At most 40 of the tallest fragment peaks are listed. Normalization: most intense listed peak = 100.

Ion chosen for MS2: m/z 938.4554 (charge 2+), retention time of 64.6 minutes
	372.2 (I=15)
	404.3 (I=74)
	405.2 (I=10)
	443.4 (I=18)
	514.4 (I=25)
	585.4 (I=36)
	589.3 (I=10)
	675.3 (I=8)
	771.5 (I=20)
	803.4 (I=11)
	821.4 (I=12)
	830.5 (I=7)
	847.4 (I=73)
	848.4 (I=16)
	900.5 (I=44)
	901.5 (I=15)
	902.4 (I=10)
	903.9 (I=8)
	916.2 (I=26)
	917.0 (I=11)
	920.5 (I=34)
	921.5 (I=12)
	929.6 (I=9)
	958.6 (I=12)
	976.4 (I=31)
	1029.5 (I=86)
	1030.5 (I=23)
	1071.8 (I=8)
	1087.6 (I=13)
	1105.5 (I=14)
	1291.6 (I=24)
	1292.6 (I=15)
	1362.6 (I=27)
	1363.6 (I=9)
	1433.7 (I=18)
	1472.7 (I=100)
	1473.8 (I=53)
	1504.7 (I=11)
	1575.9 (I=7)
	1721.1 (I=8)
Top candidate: [+229.1629]-AAAAAWEEPSSGN[+0.9840]GTAR
Match probability: 90%
Mods: a TMT 6/10/11-plex tag on the N-terminus and deamidation on N13
Molecular formula: C76[13C]4H123N22[15N]O29
Theoretical neutral mass: 1874.8962 Da
Mass error: +0.0 ppm
Share of listed intensity explained: 82%
From protein: Protein RCC2 (RCC2, Q9P258)
Location: 6-22
Species: Homo sapiens
Order not shown by the fragments: P9-N13, G14-R17
Interpreted peaks: 372.2: b2; 404.3: y4; 405.2: y4 iso1; 443.4: b3; 514.4: b4; 585.4: b5; 771.5: b6; 830.5: y9-NH3; 847.4: y9; 848.4: y9 iso1; 900.5: b7; 901.5: b7 iso1; 929.6: precursor-H2O 2+; 976.4: y10; 1029.5: b8; 1030.5: b8 iso1; 1087.6: y11-H2O; 1105.5: y11; 1291.6: y12; 1292.6: y12 iso1; 1362.6: y13; 1363.6: y13 iso1; 1433.7: y14; 1472.7: b13; 1473.8: b13 iso1; 1504.7: y15; 1575.9: y16

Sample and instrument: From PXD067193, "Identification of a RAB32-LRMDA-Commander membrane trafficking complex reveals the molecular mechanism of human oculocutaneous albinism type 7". Sample species: Homo sapiens. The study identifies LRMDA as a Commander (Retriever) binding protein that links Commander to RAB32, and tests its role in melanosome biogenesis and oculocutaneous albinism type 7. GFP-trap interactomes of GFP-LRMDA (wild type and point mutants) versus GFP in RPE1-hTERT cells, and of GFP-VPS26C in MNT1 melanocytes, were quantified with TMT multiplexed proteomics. Protease for the digest: trypsin. Which fragmentation method? CID. Fragment masses are of low resolution, good to about 0.5 m/z.